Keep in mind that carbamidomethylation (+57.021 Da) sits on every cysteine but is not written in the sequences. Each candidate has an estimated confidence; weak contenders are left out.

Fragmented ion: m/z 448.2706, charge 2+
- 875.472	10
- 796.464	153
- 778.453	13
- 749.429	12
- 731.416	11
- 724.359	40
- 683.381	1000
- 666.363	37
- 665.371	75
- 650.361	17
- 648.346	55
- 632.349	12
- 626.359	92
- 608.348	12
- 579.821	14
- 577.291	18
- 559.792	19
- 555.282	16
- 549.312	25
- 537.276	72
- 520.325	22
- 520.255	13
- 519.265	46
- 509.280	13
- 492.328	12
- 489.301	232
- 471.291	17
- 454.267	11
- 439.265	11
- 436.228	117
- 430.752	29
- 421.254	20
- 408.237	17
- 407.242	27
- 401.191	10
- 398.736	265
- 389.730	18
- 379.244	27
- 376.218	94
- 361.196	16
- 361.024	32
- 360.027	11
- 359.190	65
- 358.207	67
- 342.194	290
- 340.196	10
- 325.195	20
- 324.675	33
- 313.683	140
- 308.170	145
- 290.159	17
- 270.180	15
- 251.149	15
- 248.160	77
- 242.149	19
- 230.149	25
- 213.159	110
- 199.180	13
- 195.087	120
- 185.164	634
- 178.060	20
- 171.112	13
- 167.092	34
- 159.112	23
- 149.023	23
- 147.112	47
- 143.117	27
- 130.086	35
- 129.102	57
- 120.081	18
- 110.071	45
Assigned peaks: 110.071 immonium H | 129.102 y1-H2O | 130.086 y1-NH3 | 143.117 IG-CO internal | 147.112 y1 | 167.092 GH-CO internal | 171.112 IG internal | 185.164 a2 | 195.087 GH internal | 213.159 b2 | 230.149 y2-H2O | 242.149 LQ internal | 248.160 y2 | 251.149 HL internal | 270.180 b3 | 308.170 IGH internal | 313.683 y5^2 | 342.194 y6^2 | 358.207 y3-H2O | 359.190 y3-NH3 | 376.218 y3 | 379.244 a4 | 389.730 y7-H2O^2 | 398.736 y7^2 | 407.242 b4 | 421.254 IGHL internal | 436.228 GHLQ internal | 439.265 precursor-H2O^2 | 471.291 y4-H2O | 489.301 y4 | 492.328 a5 | 520.325 b5 | 608.348 y5-H2O | 626.359 y5 | 665.371 y6-H2O | 683.381 y6 | 731.416 b7-H2O | 749.429 b7 | 778.453 y7-H2O | 796.464 y7
Putative peptide: VIGHLQTK, 0.99
PTMs: none
Calculated monoisotopic mass: 894.5287 Da
Bonds covered: 7 of 7
Source protein: Isocitrate dehydrogenase [NAD] subunit beta, mitochondrial (IDH3B, O43837)
Position in protein: 376-383
Organism: Homo sapiens
Order not fixed by the main ion series: none

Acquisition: The sample material stems from Homo sapiens. Fragmentation used: HCD.